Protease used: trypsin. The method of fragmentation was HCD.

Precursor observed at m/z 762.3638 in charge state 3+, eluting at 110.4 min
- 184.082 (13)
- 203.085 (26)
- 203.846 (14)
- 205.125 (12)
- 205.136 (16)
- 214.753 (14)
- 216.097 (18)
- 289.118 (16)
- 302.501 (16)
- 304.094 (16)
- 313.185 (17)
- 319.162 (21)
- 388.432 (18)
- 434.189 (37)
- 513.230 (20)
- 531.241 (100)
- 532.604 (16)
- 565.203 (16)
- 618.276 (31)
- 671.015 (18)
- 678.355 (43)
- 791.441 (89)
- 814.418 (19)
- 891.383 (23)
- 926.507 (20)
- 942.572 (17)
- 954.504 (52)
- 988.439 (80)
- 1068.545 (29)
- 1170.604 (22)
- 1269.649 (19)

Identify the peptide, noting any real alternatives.
RLTYSGIYNTQPSWSPN(deam)GDK (98%)

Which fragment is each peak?
319.162 = y3 | 434.189 = y4 | 531.241 = y5 | 618.276 = y6 | 891.383 = y8 | 988.439 = y9 | 678.355 = b6 | 791.441 = b7 | 954.504 = b8 | 1068.545 = b9 | 513.230 = y5-H2O | 926.507 = a8 | 216.097 = internal NT

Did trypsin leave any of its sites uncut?
1 found, after R1.

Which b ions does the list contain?
b6, b7, b8 and b9.